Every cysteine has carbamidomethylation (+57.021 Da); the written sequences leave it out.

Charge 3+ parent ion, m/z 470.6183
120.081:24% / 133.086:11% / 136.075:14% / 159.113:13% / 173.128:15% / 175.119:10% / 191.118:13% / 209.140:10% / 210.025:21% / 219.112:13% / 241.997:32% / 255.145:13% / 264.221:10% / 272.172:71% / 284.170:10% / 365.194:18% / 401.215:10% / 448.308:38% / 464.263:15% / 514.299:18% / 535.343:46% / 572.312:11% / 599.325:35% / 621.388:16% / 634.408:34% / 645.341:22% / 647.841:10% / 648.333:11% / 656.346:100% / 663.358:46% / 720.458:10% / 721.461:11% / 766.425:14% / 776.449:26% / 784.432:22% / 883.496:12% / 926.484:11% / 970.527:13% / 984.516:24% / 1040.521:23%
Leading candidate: LNHVAAGLVSPSLK[Label:2H(4)]
Conf.: 0.99
Also possible: n/a
Calculated monoisotopic mass: 1408.8340 Da
Explained intensity: 29%
Backbone bonds with an ion: 7 of 13
Observed mass: 1408.833 Da
Order not fixed by the main ion series: L1-H3, A5-G7, P11-S12, L13-K14
Fragment ions: y2 +LK[Label:2H(4)] (264.221), y4 +PS (448.308), y5 +S (535.343), y6 +V (634.408), b3 +LNH (365.194), b4 +V (464.263), b7 +AAG (663.358), b8 +L (776.449), b7-H2O (645.341)

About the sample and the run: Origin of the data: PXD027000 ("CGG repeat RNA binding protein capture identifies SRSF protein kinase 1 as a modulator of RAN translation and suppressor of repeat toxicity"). The sample is from Homo sapiens. The study captures proteins bound to CGG repeat RNA inside cells to find regulators of repeat-associated non-AUG (RAN) translation in FXTAS. HEK293T cells were SILAC-labelled, with light cells expressing a PP7-tagged AUG-nLuc control RNA, medium cells a CGG100 repeat RNA and heavy cells a GGGGCC70 repeat RNA. Tagged RNAs were pulled down via FLAG-tagged PP7 coat protein under basal conditions or after thapsigargin-induced stress, in two independent experiments. Digested with trypsin. Setup: Orbitrap Fusion, HCD.